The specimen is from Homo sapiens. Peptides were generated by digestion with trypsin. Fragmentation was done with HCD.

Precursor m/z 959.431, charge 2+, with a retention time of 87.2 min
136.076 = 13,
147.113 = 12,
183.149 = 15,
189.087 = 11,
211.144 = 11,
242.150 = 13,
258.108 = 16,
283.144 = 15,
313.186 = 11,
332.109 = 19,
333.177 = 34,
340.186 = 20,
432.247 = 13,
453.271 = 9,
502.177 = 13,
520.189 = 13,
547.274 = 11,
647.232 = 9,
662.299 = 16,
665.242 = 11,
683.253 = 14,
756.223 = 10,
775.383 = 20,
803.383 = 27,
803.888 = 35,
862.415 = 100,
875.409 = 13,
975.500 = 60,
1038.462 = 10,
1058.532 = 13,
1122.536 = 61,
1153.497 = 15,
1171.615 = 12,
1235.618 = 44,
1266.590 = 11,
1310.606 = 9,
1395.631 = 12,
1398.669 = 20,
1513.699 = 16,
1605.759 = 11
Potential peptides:
1) STSEDYLM[Oxidation]ISLDDVGEK: strong
Chemical formula: C80H128N18O34S; Matched intensity: 65%; Bonds covered: 13 of 16; Source protein: Zinc finger protein 711 (ZNF711, Q9Y462); Protein positions: 198-214; Taxon: Homo sapiens; Residues whose order the peaks leave open: S1-T2, S3-E4, G15-E16
Interpreted peaks: [(136.076, "immonium Y"), (147.113, "y1"), (189.087, "b2"), (258.108, "b3-H2O"), (332.109, "int. SED"), (333.177, "y3"), (432.247, "y4"), (502.177, "b5-H2O"), (520.189, "b5"), (547.274, "y5"), (662.299, "y6"), (665.242, "b6-H2O"), (683.253, "b6"), (775.383, "y7"), (862.415, "y8"), (975.500, "y9"), (1058.532, "y10-CH4SO"), (1122.536, "y10"), (1171.615, "y11-CH4SO"), (1235.618, "y11"), (1513.699, "y13")]